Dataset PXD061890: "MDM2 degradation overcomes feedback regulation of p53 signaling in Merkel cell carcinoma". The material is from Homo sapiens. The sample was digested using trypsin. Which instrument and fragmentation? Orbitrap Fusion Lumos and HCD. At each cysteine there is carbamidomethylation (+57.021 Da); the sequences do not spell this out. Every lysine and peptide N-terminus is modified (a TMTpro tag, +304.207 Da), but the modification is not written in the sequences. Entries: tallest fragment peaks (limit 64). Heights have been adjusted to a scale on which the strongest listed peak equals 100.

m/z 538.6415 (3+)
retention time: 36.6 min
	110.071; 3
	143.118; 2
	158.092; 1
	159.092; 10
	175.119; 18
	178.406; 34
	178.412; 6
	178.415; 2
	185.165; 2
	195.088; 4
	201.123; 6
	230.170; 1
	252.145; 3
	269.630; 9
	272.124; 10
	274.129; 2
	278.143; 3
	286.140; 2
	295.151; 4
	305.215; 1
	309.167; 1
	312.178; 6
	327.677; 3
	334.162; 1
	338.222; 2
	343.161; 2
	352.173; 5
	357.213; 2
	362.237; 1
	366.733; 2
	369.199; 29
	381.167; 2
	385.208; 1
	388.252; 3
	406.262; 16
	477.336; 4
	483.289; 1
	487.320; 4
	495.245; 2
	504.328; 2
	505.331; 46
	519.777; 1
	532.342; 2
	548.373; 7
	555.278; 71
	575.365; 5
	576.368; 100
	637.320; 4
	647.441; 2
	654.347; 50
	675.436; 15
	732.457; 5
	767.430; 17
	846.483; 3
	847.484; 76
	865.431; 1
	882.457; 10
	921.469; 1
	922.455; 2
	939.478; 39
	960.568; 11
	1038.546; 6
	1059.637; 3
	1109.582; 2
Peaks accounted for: 175.119 [y1 +R], 312.178 [y2 +H], 369.199 [y3 +G], 555.278 [y4 +W], 278.143 [y4²⁺], 654.347 [y5 +V], 327.677 [y5²⁺], 767.430 [y6 +I], 882.457 [y7 +D], 939.478 [y8 +G], 1038.546 [y9 +V], 519.777 [y9²⁺], 1109.582 [y10 +A], 406.262 [b1 +T], 505.331 [b2 +V], 576.368 [b3 +A], 675.436 [b4 +V], 732.457 [b5 +G], 847.484 [b6 +D], 960.568 [b7 +I], 1059.637 [b8 +V], 158.092 [y1-NH3], 295.151 [y2-NH3], 352.173 [y3-NH3], 269.630 [y4-NH3²⁺], 637.320 [y5-NH3], 865.431 [y7-NH3], 921.469 [y8-H2O], 922.455 [y8-NH3], 487.320 [b2-H2O], 477.336 [a2], 548.373 [a3], 647.441 [a4], 195.088 [int. GH], 272.124 [int. VGD], 286.140 [int. GDI], 343.161 [int. AVGD], 381.167 [int. WGH], 385.208 [int. VGDI], 110.071 [H immonium], 159.092 [W immonium], 305.215 [cleaved tag]
Match: TVAVGDIVWGHR
Conf.: very strong, 99%
Alternatives: none
PTMs: only the fixed ones
Elemental formula: C67[13C]7H117N19[15N]2O19
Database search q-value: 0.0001
From protein: Isoform 2 of PWWP domain-containing protein 2B (PWWP2B, Q6NUJ5-2)
Protein positions: 487-498
Species: Homo sapiens
Neutral mass: 1612.903 Da